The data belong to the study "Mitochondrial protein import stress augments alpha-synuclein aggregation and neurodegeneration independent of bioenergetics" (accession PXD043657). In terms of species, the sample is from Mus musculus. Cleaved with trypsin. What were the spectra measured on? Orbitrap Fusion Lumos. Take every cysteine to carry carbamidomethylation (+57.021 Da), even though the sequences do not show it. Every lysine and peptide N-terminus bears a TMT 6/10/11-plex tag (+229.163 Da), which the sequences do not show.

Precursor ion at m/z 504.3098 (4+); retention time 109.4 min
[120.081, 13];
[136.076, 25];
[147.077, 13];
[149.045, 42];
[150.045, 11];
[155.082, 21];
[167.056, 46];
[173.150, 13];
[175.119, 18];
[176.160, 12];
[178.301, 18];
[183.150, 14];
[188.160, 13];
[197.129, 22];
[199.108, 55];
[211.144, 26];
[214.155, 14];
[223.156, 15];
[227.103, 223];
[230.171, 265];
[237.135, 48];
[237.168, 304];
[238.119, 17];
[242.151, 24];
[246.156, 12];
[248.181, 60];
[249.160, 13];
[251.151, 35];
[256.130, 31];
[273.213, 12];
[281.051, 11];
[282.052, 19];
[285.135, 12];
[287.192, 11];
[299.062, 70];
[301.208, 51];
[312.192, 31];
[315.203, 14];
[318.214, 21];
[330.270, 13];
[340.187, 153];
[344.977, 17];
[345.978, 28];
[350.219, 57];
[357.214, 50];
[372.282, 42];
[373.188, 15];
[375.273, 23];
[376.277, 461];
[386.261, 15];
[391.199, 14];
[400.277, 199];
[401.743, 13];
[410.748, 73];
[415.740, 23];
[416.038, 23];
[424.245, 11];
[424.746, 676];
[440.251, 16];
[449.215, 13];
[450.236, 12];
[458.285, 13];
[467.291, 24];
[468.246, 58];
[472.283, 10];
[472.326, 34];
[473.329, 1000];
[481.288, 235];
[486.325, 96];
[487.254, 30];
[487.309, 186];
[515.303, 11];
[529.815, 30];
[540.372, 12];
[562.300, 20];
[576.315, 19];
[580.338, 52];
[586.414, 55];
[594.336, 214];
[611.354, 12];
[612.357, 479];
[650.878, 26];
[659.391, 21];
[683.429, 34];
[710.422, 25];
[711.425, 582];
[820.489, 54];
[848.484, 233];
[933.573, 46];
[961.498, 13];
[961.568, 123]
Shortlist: {"AVPDVHLPELQLPK": "99%"}
Modifications: only the fixed ones
Elemental formula: C88[13C]8H158N20[15N]2O24
Matched intensity: 80%
Precursor neutral mass: 2013.210 Da
Peptide ends: one end was not made by the enzyme
Assignments: {"183.15": "internal-LP-CO", "197.13": "internal-VP", "199.11": "internal-PE-CO", "211.14": "internal-LP", "214.16": "internal-LQ-CO", "223.16": "internal-HL-CO", "227.10": "internal-PE", "230.17": "whole tag", "237.14": "internal-VH", "237.17": "y2++", "242.15": "internal-LQ", "251.15": "internal-HL", "273.21": "a1", "301.21": "b1", "340.19": "internal-LPE", "350.22": "internal-VHL", "372.28": "a2", "376.28": "y1", "400.28": "b2", "415.74": "b6-H2O++", "424.75": "b6++", "449.22": "internal-PDVH", "468.25": "internal-PELQ", "472.28": "b7-H2O++", "473.33": "y2", "481.29": "b7++", "529.82": "b8++", "562.30": "internal-PDVHL", "586.41": "y3", "594.34": "b9++", "612.36": "b4", "650.88": "b10++", "683.43": "a5", "711.43": "b5", "820.49": "a6", "848.48": "b6", "933.57": "a7", "961.57": "b7"}